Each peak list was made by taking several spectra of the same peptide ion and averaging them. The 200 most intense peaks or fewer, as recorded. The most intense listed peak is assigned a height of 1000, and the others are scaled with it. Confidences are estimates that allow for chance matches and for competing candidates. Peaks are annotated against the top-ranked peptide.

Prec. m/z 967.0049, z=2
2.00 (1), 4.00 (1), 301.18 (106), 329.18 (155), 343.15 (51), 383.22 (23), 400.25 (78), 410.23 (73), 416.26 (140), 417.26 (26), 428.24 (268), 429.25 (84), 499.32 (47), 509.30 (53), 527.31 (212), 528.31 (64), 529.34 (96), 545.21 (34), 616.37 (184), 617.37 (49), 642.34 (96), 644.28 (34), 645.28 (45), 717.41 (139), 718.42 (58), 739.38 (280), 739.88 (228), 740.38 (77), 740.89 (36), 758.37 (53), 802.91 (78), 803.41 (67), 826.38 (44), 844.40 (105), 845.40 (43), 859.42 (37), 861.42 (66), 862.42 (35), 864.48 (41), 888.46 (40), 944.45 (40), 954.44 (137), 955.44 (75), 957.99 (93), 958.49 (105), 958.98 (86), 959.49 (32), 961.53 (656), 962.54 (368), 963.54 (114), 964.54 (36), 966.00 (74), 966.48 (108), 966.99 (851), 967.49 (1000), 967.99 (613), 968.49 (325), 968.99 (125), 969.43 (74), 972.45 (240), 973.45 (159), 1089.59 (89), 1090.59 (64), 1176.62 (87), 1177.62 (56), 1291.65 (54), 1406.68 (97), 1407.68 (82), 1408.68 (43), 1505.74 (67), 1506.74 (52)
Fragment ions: y3+ +QLR at 416.26 | y4+ +I at 529.34 | y5+ +S at 616.37 | y6+ +T at 717.41 | y7+ +F at 864.48 | y8+ +P at 961.53 | y9+ +Q at 1089.59 | y10+ +S at 1176.62 | y11+ +D at 1291.65 | y12+ +D at 1406.68 | y13+ +V at 1505.74 | y14++ +V at 802.91 | b4+ at 329.18 | b5+ +V at 428.24 | b6+ +V at 527.31 | b7+ +D at 642.34 | b9+ +DS at 844.40 | b10+ +Q at 972.45 | b5-H2O+ at 410.23 | b6-H2O+ at 509.30 | b9-H2O+ at 826.38 | b10-H2O+ at 954.44 | a4+ at 301.18 | a5+ at 400.25 | a6+ at 499.32 | a10+ at 944.45 | precursor-H2O++ at 957.99 | precursor++ at 966.99 | y3+ isotope at 417.26 | b5+ isotope at 429.25 | b6+ isotope at 528.31 | y5+ isotope at 617.37 | y6+ isotope at 718.42 | y14++ isotope at 803.41 | b9+ isotope at 845.40 | b10-H2O+ isotope at 955.44 | precursor-H2O++ isotope at 958.49 | precursor-H2O++ 2nd isotope at 958.98 | precursor-H2O++ 3rd isotope at 959.49 | y8+ isotope at 962.54 | y8+ 2nd isotope at 963.54 | y8+ 3rd isotope at 964.54 | precursor++ isotope at 967.49 | precursor++ 2nd isotope at 967.99 | precursor++ 3rd isotope at 968.49 | b10+ isotope at 973.45 | y9+ isotope at 1090.59 | y10+ isotope at 1177.62 | y12+ isotope at 1407.68 | y12+ 2nd isotope at 1408.68 | y13+ isotope at 1506.74
Possible sequences:
1. SAGIVVDDSQPFTSIQLR: 99%
Molecular formula: C84H137N23O29; Calculated monoisotopic mass: 1931.9953 Da; Matched intensity: 85%

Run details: Material from Zea mays was analysed. Fragmented by CID.